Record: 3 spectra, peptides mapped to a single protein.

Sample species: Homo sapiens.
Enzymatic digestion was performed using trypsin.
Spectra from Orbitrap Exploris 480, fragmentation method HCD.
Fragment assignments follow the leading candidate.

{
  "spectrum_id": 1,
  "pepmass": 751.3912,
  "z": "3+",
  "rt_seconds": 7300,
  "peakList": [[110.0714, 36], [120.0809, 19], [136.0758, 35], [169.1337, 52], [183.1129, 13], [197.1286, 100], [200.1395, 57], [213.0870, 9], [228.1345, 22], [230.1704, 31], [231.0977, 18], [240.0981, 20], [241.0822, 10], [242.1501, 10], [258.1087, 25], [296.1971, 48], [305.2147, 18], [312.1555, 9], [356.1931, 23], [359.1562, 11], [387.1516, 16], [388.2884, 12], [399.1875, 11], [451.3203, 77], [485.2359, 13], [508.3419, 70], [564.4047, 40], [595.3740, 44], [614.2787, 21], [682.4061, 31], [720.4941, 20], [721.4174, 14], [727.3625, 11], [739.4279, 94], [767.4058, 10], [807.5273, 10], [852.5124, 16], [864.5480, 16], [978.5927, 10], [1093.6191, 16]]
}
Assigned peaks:
a2: 200.14
int TE-H2O: 213.09
b2: 228.13
int TE: 231.10
int QE-H2O: 240.10
int LQ: 242.15
int QE: 258.11
intact tag: 305.21
b3: 356.19
int TEQ: 359.16
int QEE: 387.15
y1: 451.32
b4: 485.24
y2: 508.34
y3: 595.37
b5: 614.28
y4: 682.41
y5-H2O: 721.42
b6: 727.36
y5: 739.43
y6: 852.51
Candidate sequences:
* NLQEEISDLTEQLGSSGK[TMTpro] | 99%

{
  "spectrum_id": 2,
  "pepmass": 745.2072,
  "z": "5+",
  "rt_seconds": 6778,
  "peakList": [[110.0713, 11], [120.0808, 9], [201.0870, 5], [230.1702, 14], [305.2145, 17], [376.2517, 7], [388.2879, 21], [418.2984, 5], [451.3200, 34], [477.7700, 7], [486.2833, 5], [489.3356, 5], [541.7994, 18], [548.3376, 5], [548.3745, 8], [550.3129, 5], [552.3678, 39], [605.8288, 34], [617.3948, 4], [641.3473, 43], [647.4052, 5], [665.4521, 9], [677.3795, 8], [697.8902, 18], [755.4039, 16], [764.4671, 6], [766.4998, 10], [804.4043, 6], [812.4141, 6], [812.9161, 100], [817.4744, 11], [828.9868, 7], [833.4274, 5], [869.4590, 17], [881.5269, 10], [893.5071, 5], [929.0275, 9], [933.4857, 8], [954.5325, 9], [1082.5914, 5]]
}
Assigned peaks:
immonium H: 110.07
int EA: 201.09
intact tag: 305.21
b1: 376.25
y1: 451.32
b6(2+): 477.77
b2: 489.34
b7(2+): 541.80
int DK[TMTpro]: 548.34
y2: 552.37
b8(2+): 605.83
b3: 617.39
b9(2+): 641.35
int DK[TMTpro]V: 647.41
y3: 665.45
int EDK[TMTpro]: 677.38
b10(2+): 697.89
b11(2+): 755.40
y8(2+): 764.47
y4: 766.50
b12-NH3(2+): 804.40
b12(2+): 812.92
b5: 817.47
y9(2+): 828.99
b13(2+): 869.46
y5: 881.53
y10(2+): 893.51
y11(2+): 929.03
b14(2+): 933.49
b6: 954.53
b7: 1082.59
Candidate sequences:
* [TMTpro]-ALQEAHQQALDDLQAEEDK[TMTpro]VN[Deamidated]TLTK[TMTpro] | 99%

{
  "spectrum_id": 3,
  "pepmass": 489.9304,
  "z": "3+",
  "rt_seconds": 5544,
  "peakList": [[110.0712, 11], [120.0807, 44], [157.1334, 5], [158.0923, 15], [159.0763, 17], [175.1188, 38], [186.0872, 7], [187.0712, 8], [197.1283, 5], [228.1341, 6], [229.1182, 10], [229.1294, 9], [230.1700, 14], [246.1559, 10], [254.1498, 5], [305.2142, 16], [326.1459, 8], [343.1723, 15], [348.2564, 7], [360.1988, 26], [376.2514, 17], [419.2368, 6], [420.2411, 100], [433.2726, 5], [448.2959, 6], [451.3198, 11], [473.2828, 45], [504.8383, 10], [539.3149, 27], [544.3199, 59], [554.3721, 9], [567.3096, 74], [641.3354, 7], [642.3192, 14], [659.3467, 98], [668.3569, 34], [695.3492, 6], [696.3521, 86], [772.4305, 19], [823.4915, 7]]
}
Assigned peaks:
immonium F: 120.08
y1-NH3: 158.09
int N[Deamidated]A-CO: 159.08
y1: 175.12
int NA: 186.09
int N[Deamidated]A: 187.07
int LN: 228.13
int LN[Deamidated]: 229.12
y2-NH3: 229.13
y2: 246.16
intact tag: 305.21
y3-NH3: 343.17
y3: 360.20
b1: 420.24
y4: 473.28
a2: 539.31
y5: 544.32
b2: 567.31
y6-NH3: 642.32
y6: 659.35
a3: 668.36
b3: 696.35
y7: 772.43
Candidate sequences:
* [TMTpro]-DFELN[Deamidated]ALNAR | 99%

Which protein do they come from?
Myosin-7 (MYH7, P12883).